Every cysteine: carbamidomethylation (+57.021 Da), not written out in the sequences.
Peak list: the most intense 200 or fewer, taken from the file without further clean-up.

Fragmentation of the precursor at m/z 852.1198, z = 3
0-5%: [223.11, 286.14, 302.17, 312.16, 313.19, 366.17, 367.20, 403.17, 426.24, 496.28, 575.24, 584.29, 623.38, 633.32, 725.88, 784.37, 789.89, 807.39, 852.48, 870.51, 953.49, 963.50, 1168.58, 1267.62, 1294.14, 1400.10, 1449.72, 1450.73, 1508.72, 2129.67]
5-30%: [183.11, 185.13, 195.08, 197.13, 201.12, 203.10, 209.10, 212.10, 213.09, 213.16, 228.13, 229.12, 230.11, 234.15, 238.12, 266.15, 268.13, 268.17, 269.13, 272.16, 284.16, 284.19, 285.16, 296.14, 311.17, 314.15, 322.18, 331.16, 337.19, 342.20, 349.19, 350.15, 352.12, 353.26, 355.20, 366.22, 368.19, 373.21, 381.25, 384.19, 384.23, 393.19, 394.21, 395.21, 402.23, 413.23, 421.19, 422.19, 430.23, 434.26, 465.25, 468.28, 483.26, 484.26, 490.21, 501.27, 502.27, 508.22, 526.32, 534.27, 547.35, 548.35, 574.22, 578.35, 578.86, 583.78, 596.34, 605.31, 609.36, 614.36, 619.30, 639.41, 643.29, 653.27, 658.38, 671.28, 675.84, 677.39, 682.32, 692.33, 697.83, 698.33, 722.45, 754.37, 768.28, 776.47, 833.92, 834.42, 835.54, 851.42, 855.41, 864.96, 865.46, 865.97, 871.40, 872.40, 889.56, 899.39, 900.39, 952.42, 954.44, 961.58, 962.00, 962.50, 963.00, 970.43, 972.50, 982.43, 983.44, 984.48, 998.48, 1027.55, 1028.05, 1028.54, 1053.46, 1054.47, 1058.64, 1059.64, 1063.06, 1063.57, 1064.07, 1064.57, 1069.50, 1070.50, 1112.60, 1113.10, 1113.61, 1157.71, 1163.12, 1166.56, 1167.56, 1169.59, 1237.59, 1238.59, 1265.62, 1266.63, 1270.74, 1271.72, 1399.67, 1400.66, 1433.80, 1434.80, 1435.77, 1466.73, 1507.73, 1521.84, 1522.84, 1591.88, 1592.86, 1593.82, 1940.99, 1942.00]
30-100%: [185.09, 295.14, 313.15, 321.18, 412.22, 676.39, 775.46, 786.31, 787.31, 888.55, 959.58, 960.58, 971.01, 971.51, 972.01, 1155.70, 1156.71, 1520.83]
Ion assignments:
- 234.15: y2 +SK
- 321.18: y3 +S
- 434.26: y4 +L
- 547.35: y5 +L
- 676.39: y6 +E
- 775.46: y7 +V
- 888.55: y8 +L
- 959.58: y9 +A
- 1058.64: y10 +V
- 1155.70: y11 +P
- 578.35: y11 2+
- 1270.74: y12 +D
- 1433.80: y13 +Y
- 1520.83: y14 +S
- 1591.88: y15 +A
- 864.96: y16 2+ +H
- 1940.99: y18 +PD
- 971.01: y18 2+
- 1027.55: y19 2+ +I
- 1063.06: y20 2+ +A
- 1112.60: y21 2+ +V
- 1163.12: y22 2+ +T
- 230.11: b3 +GAT
- 331.16: b4 +T
- 430.23: b5 +V
- 501.27: b6 +A
- 614.36: b7 +I
- 1399.67: b14
- 833.92: b17 2+ +PVA
- 658.38: y6-H2O
- 962.00: y18-H2O 2+
- 212.10: b3-H2O
- 313.15: b4-H2O
- 412.22: b5-H2O
- 483.26: b6-H2O
- 596.34: b7-H2O
- 1266.63: b13-H2O
- 402.23: a5
- 183.11: internal-TV-H2O
- 185.09: internal-PD-CO
- 185.13: internal-AI
- 197.13: internal-PV
- 201.12: internal-TV
- 203.10: internal-TT
- 209.10: internal-HA
- 213.09: internal-PD
- 213.16: internal-LV
- 229.12: internal-VE
- 268.17: internal-PVA
- 272.16: internal-TVA
- 284.16: internal-TTV-H2O
- 302.17: internal-TTV
- 312.16: internal-DPV
- 342.20: internal-LVE
- 350.15: internal-PDH
- 373.21: internal-ATTV
- 381.25: internal-VAIP
- 421.19: internal-PDHA
- 508.22: internal-PDHAS
- 609.36: internal-PVALVE
- 671.28: internal-PDHASY
- 314.15: b4-H2O iso1
- 322.18: y3 iso1
- 413.23: b5-H2O iso1
- 422.19: internal-PDHA iso1
- 484.26: b6-H2O iso1
- 502.27: b6 iso1
- 548.35: y5 iso1
- 677.39: y6 iso1
- 776.47: y7 iso1
- 834.42: b17 2+ iso1
- 865.46: y16 2+ iso1
- 865.97: y16 2+ iso2
- 889.56: y8 iso1
- 960.58: y9 iso1
- 961.58: y9 iso2
- 962.50: y18-H2O 2+ iso1
- 963.00: y18-H2O 2+ iso2
- 971.51: y18 2+ iso1
- 972.01: y18 2+ iso2
- 1028.05: y19 2+ iso1
- 1028.54: y19 2+ iso2
- 1059.64: y10 iso1
- 1063.57: y20 2+ iso1
- 1064.07: y20 2+ iso2
- 1064.57: y20 2+ iso3
- 1113.10: y21 2+ iso1
- 1113.61: y21 2+ iso2
- 1156.71: y11 iso1
- 1157.71: y11 iso2
- 1267.62: b13-H2O iso1
- 1434.80: y13 iso1
- 1521.84: y14 iso1
- 1522.84: y14 iso2
- 1942.00: y18 iso1
Putative peptide: GATTVAIPDHASYDPVALVELLSSK
Certainty: very strong, 99%
Chemical formula: C114H184N28O38
Calculated mass: 2553.3326 Da
Precursor mass error: +1.9 ppm
Explained intensity: 65%
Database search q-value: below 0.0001
Source protein: Carrier domain-containing protein (FUG_LOCUS428818, A0A2H3G409)
Position in protein: 217-241
Neutral mass: 2553.338 Da
Residues whose order the peaks leave open: G1-T3, P8-D9, S24-K25

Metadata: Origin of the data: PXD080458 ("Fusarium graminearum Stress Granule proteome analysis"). Sampled organism(s): Fusarium graminearum. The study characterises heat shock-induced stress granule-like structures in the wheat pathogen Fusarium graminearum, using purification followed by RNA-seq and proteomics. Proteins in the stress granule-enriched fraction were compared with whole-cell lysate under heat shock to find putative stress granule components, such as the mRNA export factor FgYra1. Sample details: extract: stress granule-enriched fraction. Enzyme: trypsin. Acquisition instrument: Q Exactive.